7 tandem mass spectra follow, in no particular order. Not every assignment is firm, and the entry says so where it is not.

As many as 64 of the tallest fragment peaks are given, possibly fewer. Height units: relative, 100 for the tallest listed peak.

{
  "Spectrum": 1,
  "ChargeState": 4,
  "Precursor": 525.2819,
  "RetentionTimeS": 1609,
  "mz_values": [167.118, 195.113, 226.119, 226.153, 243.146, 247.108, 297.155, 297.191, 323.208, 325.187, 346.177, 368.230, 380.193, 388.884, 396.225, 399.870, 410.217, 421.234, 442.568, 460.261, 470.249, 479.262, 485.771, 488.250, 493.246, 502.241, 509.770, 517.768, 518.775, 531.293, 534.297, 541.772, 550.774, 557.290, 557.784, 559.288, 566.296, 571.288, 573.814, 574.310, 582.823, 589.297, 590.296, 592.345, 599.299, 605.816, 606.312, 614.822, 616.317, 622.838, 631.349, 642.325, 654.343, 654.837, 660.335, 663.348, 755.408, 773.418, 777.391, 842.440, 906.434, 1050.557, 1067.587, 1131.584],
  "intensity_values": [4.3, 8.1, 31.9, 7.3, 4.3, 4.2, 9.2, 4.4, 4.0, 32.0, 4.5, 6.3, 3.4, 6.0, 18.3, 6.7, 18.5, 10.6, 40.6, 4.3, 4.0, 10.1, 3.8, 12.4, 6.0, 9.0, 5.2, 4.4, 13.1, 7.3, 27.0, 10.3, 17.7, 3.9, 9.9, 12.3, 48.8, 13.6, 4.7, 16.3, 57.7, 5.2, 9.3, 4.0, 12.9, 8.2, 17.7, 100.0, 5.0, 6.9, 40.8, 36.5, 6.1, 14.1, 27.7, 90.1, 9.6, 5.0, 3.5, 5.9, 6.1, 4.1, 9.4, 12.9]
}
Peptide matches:
- APQVYTIPPPKEQMAK(+57.02)DK | doubtful
- APQVYTIPPPKEQM(+57.02)AKDK | doubtful
- APQVYTIPPPKE(+57.02)QMAKDK | doubtful
- APQVYTIPPPKEQMAKD(+57.02)K | doubtful
The fragments leave the site open.
Fragment assignments (top candidate): internal-PP-CO 167.12, internal-PP 195.11, internal-PQ 226.12, internal-PK 226.15, b(3) 297.16, internal-PPK 323.21, internal-PQV 325.19, a(4) 368.23, y(6)-H2O 2+ 380.19, b(4) 396.23, y(10) 3+ 410.22, y(11) 3+ 442.57, internal-PQVY 488.25, y(8) 2+ 517.77, a(5) 531.29, y(9)-H2O 2+ 557.29, y(9)-NH3 2+ 557.78, b(5) 559.29, y(9) 2+ 566.30, internal-PQVYT 589.30, y(10)-H2O 2+ 605.82, y(10)-NH3 2+ 606.31, y(10) 2+ 614.82, b(6)-H2O 642.33, y(11)-H2O 2+ 654.34, y(11)-NH3 2+ 654.84, b(6) 660.34, y(11) 2+ 663.35, b(7)-H2O 755.41, b(7) 773.42, y(6) 777.39, y(7) 906.43, y(9) 1131.58

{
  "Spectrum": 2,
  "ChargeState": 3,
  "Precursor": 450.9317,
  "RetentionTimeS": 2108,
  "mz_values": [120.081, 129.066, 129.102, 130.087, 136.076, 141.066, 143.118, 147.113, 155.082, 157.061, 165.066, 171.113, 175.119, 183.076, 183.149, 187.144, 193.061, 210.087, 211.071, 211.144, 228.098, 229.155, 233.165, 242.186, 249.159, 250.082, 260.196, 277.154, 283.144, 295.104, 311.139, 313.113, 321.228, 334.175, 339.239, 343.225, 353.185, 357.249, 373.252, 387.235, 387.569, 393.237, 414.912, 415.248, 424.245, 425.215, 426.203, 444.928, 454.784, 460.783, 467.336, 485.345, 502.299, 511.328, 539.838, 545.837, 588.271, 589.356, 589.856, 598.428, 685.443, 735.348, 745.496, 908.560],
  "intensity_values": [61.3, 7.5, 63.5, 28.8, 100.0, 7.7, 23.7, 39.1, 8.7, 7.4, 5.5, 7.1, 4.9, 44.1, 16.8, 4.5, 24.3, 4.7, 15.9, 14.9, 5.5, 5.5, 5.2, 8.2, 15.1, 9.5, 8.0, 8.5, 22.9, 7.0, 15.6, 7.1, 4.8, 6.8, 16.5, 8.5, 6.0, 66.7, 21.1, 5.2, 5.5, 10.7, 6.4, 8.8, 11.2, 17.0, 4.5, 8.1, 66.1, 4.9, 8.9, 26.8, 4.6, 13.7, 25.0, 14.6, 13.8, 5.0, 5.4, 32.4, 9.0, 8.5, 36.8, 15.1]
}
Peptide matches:
- (+57.02)-QSGLYFIKPLK | tentative
Fragment assignments: imm(F) 120.08, y(1)-H2O 129.10, y(1)-NH3 130.09, imm(Y) 136.08, internal-GL-CO 143.12, y(1) 147.11, internal-GL 171.11, internal-PL-CO 183.15, internal-PL 211.14, y(2)-H2O 242.19, internal-LY-CO 249.16, y(2) 260.20, internal-LY 277.15, internal-YF-CO 283.14, internal-YF 311.14, b(3)-NH3 313.11, internal-GLY 334.18, y(3)-H2O 339.24, y(3) 357.25, y(6) 2+ 373.25, b(4)-H2O 425.22, precursor-H2O 3+ 444.93, y(7) 2+ 454.78, y(4)-H2O 467.34, y(4) 485.35, y(8) 2+ 511.33, y(9) 2+ 539.84, y(5) 598.43, b(6)-H2O 735.35, y(6) 745.50, y(7) 908.56

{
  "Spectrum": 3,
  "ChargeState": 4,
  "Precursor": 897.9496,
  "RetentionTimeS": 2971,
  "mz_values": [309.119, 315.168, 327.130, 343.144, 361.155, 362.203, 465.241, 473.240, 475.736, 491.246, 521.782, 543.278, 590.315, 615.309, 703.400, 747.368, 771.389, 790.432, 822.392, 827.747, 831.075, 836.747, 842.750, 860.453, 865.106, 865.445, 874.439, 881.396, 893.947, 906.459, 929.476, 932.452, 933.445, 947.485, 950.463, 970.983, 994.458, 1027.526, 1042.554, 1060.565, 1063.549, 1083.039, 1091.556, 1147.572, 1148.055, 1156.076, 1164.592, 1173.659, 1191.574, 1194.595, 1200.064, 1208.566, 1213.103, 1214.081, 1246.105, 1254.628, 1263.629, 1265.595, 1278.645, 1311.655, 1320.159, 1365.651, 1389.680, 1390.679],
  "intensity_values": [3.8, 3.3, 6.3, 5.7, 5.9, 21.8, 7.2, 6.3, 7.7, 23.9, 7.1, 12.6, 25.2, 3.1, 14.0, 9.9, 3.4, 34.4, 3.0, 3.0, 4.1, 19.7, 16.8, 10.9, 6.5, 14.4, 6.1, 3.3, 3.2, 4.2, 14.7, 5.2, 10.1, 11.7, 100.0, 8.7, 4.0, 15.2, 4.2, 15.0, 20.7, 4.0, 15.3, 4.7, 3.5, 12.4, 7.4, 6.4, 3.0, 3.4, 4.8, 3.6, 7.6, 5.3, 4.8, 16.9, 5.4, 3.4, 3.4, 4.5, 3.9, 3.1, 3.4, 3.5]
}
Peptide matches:
- KE(+57.02)LDGFLSILC(+57.02)NNLHELQENTIC(+57.02)SLVESQK | doubtful
- K(+57.02)ELDGFLSILC(+57.02)NNLHELQENTIC(+57.02)SLVESQK | doubtful
- (+57.02)-KELDGFLSILC(+57.02)NNLHELQENTIC(+57.02)SLVESQK | doubtful
The fragments leave the site open.
Fragment assignments (top candidate): b(2) 315.17, internal-IC(+57.02)S-H2O 343.14, internal-IC(+57.02)S 361.16, y(3) 362.20, b(8)-H2O 2+ 465.24, y(4)-H2O 473.24, y(8) 2+ 475.74, y(4) 491.25, b(9)-H2O 2+ 521.78, b(4) 543.28, y(5) 590.32, y(6) 703.40, b(6) 747.37, y(7) 790.43, b(21) 3+ 842.75, b(7) 860.45, b(15) 2+ 906.46, b(8)-H2O 929.48, y(8)-H2O 932.45, y(8)-NH3 933.45, b(8) 947.49, y(8) 950.46, b(16) 2+ 970.98, b(17) 2+ 1027.53, b(9)-H2O 1042.55, b(9) 1060.57, y(9) 1063.55, b(18)-NH3 2+ 1083.04, b(18) 2+ 1091.56, y(10)-NH3 1147.57, b(19) 2+ 1156.08, y(10) 1164.59, b(10) 1173.66, y(20)-NH3 2+ 1200.06, y(20) 2+ 1208.57, b(20) 2+ 1213.10, b(21) 2+ 1263.63, y(11) 1278.65, b(22)-NH3 2+ 1311.66, b(22) 2+ 1320.16, y(12)-H2O 1389.68, y(12)-H2O 13C 1390.68

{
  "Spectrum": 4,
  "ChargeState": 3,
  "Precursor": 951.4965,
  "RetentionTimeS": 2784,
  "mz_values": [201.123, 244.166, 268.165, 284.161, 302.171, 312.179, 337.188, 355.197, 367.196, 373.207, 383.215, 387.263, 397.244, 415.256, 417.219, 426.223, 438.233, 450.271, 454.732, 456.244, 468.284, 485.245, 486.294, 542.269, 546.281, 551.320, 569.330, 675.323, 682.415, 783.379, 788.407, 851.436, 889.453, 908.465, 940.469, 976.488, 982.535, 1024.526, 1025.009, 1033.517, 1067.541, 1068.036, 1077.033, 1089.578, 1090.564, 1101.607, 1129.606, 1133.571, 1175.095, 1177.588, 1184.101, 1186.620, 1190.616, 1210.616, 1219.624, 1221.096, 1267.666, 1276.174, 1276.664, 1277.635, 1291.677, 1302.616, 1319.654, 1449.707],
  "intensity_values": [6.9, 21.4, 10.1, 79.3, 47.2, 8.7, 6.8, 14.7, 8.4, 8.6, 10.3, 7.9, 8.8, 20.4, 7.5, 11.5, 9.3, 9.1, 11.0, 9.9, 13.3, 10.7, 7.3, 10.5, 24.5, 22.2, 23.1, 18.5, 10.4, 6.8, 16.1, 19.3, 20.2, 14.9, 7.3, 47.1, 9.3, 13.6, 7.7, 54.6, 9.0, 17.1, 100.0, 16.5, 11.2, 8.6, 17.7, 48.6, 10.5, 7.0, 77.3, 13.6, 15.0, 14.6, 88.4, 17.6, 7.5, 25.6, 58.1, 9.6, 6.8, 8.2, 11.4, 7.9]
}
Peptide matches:
- TSIIATISPASLNLEETLSTLEYAHR with a sodium ion in place of a proton (+21.982 Da); the site is not settled | fairly confident
Source protein: Kinesin-like protein KIF11 (KIF11, P52732)
Organism: Homo sapiens
Fragment assignments: internal-SI 201.12, b(3)-H2O 284.16, b(3) 302.17, y(2) 312.18, internal-ATIS 373.21, y(3) 383.22, a(4) 387.26, b(4)-H2O 397.24, b(4) 415.26, b(5)-H2O 468.28, b(5) 486.29, y(4) 546.28, b(6)-H2O 569.33, y(5) 675.32, b(7)-H2O 682.42, y(13)-H2O 2+ 783.38, y(6) 788.41, y(7) 889.45, y(16)-H2O 2+ 940.47, y(8) 976.49, y(18)-H2O 2+ 1024.53, y(18)-NH3 2+ 1025.01, y(18) 2+ 1033.52, y(19)-H2O 2+ 1068.04, y(19) 2+ 1077.03, y(9) 1089.58, y(20) 2+ 1133.57, y(21)-H2O 2+ 1175.10, y(21) 2+ 1184.10, y(10) 1190.62, y(22)-H2O 2+ 1210.62, y(22) 2+ 1219.62, y(23) 2+ 1276.17, y(11)-NH3 1302.62, y(11) 1319.65

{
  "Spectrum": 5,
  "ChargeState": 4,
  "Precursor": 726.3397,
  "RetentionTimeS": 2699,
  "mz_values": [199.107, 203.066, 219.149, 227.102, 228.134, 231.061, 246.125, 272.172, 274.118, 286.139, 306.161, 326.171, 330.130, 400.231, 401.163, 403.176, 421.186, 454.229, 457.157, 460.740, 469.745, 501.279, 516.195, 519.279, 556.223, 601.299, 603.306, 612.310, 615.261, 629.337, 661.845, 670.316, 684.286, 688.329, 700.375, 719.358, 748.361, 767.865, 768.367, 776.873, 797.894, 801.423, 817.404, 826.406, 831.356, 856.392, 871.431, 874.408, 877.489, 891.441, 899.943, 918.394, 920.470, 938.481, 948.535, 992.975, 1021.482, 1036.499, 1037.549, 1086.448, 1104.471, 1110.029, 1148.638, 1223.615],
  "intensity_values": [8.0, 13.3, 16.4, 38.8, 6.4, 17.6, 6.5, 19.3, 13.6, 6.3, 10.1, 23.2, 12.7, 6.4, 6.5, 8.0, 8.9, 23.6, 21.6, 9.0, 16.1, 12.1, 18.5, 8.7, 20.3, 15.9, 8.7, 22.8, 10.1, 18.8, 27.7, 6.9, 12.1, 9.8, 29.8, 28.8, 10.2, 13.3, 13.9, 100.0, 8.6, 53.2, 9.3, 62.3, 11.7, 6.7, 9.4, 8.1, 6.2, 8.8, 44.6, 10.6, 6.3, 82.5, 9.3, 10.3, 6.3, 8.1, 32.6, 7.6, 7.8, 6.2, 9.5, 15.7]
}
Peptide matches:
- DDPEVQFSWFVDDVE(+57.02)VHTAQTQPR | leaning
Fragment assignments: internal-PE-CO 199.11, a(2) 203.07, internal-PE 227.10, internal-VQ 228.13, b(2) 231.06, internal-SW-CO 246.13, y(2) 272.17, internal-SW 274.12, internal-VE(+57.02) 286.14, internal-PEV 326.17, internal-VDD 330.13, y(3) 400.23, internal-FSW-H2O 403.18, internal-FSW 421.19, internal-PEVQ 454.23, b(4) 457.16, y(8)-H2O 2+ 460.74, y(8) 2+ 469.75, y(4) 501.28, internal-DDVE(+57.02) 516.20, y(9) 2+ 519.28, b(5) 556.22, internal-PEVQF 601.30, y(10)-H2O 2+ 603.31, y(10) 2+ 612.31, y(5) 629.34, y(11) 2+ 661.85, b(6) 684.29, internal-PEVQFS 688.33, y(6) 700.38, y(12) 2+ 719.36, y(13)-H2O 2+ 767.87, y(13)-H2O 2+ 13C 768.37, y(13) 2+ 776.87, y(7) 801.42, y(14)-H2O 2+ 817.40, y(14) 2+ 826.41, b(7) 831.36, y(15) 2+ 899.94, b(8) 918.39, y(8)-H2O 920.47, y(8) 938.48, y(16) 2+ 992.98, y(17) 2+ 1036.50, y(9) 1037.55, b(9)-H2O 1086.45, b(9) 1104.47, y(18) 2+ 1110.03, y(10) 1223.62

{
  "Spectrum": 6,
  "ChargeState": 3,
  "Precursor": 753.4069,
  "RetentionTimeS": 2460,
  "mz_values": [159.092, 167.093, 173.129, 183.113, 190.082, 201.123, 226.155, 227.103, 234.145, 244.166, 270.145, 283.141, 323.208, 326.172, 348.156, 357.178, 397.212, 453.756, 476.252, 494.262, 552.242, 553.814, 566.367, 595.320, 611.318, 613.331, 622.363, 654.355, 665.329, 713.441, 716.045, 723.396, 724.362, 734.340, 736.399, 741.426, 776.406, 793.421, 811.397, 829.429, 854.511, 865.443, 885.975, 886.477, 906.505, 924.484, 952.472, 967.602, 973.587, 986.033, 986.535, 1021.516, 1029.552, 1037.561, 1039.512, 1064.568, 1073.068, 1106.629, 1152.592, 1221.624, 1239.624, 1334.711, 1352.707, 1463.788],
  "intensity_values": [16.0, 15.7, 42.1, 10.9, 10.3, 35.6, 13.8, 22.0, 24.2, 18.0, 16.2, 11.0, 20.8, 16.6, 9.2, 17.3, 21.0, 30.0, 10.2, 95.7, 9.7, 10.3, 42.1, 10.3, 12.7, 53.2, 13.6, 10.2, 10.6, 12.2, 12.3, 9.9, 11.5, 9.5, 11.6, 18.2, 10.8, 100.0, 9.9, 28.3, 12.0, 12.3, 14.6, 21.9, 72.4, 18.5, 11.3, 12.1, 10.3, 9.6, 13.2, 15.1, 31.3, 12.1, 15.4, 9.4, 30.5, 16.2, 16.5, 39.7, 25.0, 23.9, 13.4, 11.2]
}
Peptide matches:
- LSSSIIH(+57.02)EIDSILGNKPYSK | leaning
- LSSSIIHE(+57.02)IDSILGNKPYSK | doubtful
The fragments leave the site open.
Source protein: Voltage-gated potassium channel subunit beta-2 (KCNAB2, Q13303)
Organism: Homo sapiens
Fragment assignments (top candidate): a(2) 173.13, b(2)-H2O 183.11, b(2) 201.12, internal-KP 226.16, y(2) 234.15, b(3)-H2O 270.15, internal-PYS 348.16, b(4)-H2O 357.18, y(3) 397.21, y(8) 2+ 453.76, y(4)-H2O 476.25, y(4) 494.26, internal-H(+57.02)EID 552.24, y(10) 2+ 553.81, y(5) 622.36, y(6) 736.40, y(7) 793.42, y(14) 2+ 829.43, y(15) 2+ 885.98, y(15) 2+ 13C 886.48, y(8) 906.51, b(8) 924.48, y(17) 2+ 986.03, y(17) 2+ 13C 986.54, y(18) 2+ 1029.55, b(9) 1037.56, y(19) 2+ 1073.07, y(10) 1106.63, b(10) 1152.59, b(11) 1239.62, b(12) 1352.71, y(13) 1463.79

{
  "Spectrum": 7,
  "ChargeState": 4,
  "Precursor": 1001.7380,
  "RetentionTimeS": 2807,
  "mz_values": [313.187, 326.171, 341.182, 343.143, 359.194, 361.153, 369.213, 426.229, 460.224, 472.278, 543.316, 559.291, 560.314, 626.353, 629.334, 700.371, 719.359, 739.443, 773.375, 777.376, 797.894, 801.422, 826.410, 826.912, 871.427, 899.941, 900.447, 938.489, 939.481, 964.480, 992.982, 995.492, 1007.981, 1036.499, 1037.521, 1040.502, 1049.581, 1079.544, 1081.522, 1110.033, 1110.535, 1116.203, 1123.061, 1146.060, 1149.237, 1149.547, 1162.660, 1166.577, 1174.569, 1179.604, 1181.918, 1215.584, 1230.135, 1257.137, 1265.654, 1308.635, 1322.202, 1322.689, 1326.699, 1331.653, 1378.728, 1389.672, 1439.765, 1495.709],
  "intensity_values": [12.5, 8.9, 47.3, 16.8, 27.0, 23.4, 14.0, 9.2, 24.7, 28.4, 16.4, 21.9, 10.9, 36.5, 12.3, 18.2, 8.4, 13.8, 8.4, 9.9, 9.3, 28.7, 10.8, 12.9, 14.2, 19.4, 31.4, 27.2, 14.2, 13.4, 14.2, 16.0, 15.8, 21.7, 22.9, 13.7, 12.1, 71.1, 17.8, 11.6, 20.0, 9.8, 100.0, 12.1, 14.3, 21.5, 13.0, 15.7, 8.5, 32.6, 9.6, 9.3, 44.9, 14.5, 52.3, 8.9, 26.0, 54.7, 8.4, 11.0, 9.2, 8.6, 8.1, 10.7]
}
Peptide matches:
- VTC(+57.02)VVVDISK(+58.01)DDPEVQFSWFVDDVEVHTAQTQPR | tentative
Fragment assignments: internal-PEV 326.17, b(3)-H2O 343.14, b(3) 361.15, b(4) 460.22, b(5) 559.29, y(5) 629.33, y(6) 700.37, b(7) 773.38, y(14) 2+ 797.89, y(7) 801.42, y(15) 2+ 871.43, y(8) 938.49, y(16) 2+ 964.48, b(17) 2+ 995.49, y(17) 2+ 1007.98, y(18) 2+ 1081.52, y(28) 3+ 1116.20, y(10)-NH3 1149.55, y(10) 1166.58, y(11) 1265.65, b(12) 1389.67, y(13) 1495.71

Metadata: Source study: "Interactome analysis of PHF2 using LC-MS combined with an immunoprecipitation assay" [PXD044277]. The sample was taken from Homo sapiens. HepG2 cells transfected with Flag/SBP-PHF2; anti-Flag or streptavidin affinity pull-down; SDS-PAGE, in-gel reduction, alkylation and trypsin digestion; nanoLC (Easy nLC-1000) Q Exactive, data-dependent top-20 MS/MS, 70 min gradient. Recorded for this sample: strain: HepG2; material: cells; genotype: overexpression of Flag/SBP-tagged PHF2; extract: anti-Flag affinity pull-down; treatment: bait: Flag/SBP-PHF2. The digest was prepared with trypsin. Instrument = Q Exactive; fragmentation = HCD.